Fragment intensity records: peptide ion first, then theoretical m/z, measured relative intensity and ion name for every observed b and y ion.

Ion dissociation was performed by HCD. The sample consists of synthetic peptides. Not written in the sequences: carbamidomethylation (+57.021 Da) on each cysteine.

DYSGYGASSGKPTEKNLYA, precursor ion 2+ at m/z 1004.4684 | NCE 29
253.118, 35 y2
279.098, 62 b2
366.130, 27 b3
366.202, 4 y3
423.151, 46 b4
480.245, 4 y4
586.214, 31 b5
608.340, 23 y5
643.236, 23 b6
647.836, 4 y12^2
711.865, 19 y14^2
714.273, 38 b7
737.383, 8 y6
764.849, 8 b15^2
793.396, 15 y15^2
801.305, 15 b8
821.871, 100 b16^2
865.423, 46 y17^2
878.413, 88 b17^2
888.337, 4 b9
935.483, 81 y8
945.358, 8 b10
946.955, 19 y18^2
959.945, 38 b18^2
1063.578, 8 y9
1073.453, 15 b11
1120.600, 23 y10
1207.632, 19 y11
1294.664, 31 y12
1365.701, 8 y13
1422.722, 23 y14

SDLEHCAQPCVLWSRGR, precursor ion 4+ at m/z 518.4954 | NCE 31
175.119, 1 y1
203.066, 10 b2
232.140, 1 y2
316.150, 1 b3
331.180, 1 y5^2
377.534, 15 y9^3
387.722, 4 y6^2
407.163, 3 b7^2
437.256, 8 y7^2
471.193, 1 b8^2
517.272, 15 y8^2
542.930, 12 y13^3
565.798, 100 y9^2
582.252, 2 b5
623.638, 8 y15^3
629.827, 3 y10^2
661.353, 2 y5
661.981, 5 y16^3
665.346, 7 y11^2
742.282, 3 b6
745.361, 12 y12^2
774.437, 2 y6
813.320, 9 b7
813.891, 3 y13^2
941.378, 3 b8

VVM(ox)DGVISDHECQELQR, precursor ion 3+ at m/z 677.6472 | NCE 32
175.119, 17 y1
199.144, 44 b2
303.178, 8 y2
346.180, 14 b3
416.262, 17 y3
461.206, 3 b4
518.228, 5 b5
545.304, 10 y4
550.251, 43 y8^2
607.765, 14 y9^2
651.281, 61 y10^2
673.363, 12 y5
707.823, 88 y11^2
757.357, 19 y12^2
785.868, 88 y13^2
833.393, 39 y6
843.381, 100 y14^2
916.899, 86 y15^2
962.436, 38 y7
966.433, 9 y16^2
1099.495, 38 y8
1214.522, 16 y9
1301.554, 51 y10
1414.638, 22 y11

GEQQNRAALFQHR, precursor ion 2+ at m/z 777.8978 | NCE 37
175.119, 100 y1
187.071, 8 b2
312.178, 18 y2
315.130, 8 b3
440.236, 16 y3
556.807, 7 y9^2
587.305, 17 y4
684.866, 53 y11^2
700.389, 24 y5
713.333, 21 b6
771.426, 30 y6
784.370, 6 b7
842.463, 42 y7
968.491, 32 b9
1115.559, 22 b10
1243.618, 39 b11
1380.677, 23 b12

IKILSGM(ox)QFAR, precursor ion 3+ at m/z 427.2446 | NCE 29
175.119, 35 y1
242.186, 34 b2
246.156, 54 y2
334.663, 11 y5^2
355.270, 29 b3
393.224, 88 y3
406.690, 7 y7^2
468.354, 7 b4
521.283, 100 y4
583.821, 10 y10^2
612.408, 13 b6
725.340, 6 y6
812.372, 20 y7
925.456, 4 y8

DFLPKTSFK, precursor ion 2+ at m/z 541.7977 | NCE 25
147.113, 6 y1
263.103, 80 b2
294.181, 1 y2
354.208, 11 y6^2
376.187, 16 b3
381.213, 2 y3
410.750, 30 y7^2
482.261, 3 y4
484.284, 22 y8^2
610.356, 2 y5
707.409, 100 y6
820.493, 13 y7
936.483, 2 b8

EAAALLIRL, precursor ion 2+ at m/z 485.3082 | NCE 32
132.102, 9 y1
201.087, 17 b2
272.124, 12 b3
288.203, 18 y2
314.231, 3 y5^2
343.161, 5 b4
401.287, 44 y3
456.245, 2 b5
514.371, 100 y4
627.455, 75 y5
698.492, 49 y6
769.529, 50 y7
838.515, 5 b8
840.567, 6 y8

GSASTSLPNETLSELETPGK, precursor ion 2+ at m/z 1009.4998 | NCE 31
145.061, 2 b2
147.113, 6 y1
204.134, 5 y2
216.098, 3 b3
301.187, 35 y3
303.130, 4 b4
402.235, 13 y4
491.210, 3 b6
531.277, 5 y5
644.361, 8 y6
707.857, 11 y13^2
764.399, 2 y14^2
773.404, 6 y7
860.436, 13 y8
973.520, 6 y9
1074.568, 10 y10
1203.610, 5 y11
1317.653, 6 y12
1414.706, 100 y13
1527.790, 6 y14
1614.822, 5 y15

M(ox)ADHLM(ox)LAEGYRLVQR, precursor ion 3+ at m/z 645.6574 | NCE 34
175.119, 77 y1
219.080, 26 b2
303.178, 8 y2
334.107, 15 b3
402.246, 8 y3
446.262, 100 y7^2
471.166, 26 b4
510.783, 10 y8^2
515.330, 21 y4
546.301, 44 y9^2
584.250, 10 b5
602.844, 69 y10^2
676.361, 51 y11^2
731.285, 8 b6
732.903, 49 y12^2
801.433, 21 y13^2
858.946, 21 y14^2
880.927, 5 b15^2
891.516, 8 y7
894.465, 8 y15^2

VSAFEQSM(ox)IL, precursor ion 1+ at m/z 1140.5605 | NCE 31
245.186, 20 y2
258.145, 46 b3
392.221, 60 y3
479.253, 19 y4
534.256, 81 b5
607.312, 33 y5
662.314, 100 b6
749.346, 80 b7
896.382, 63 b8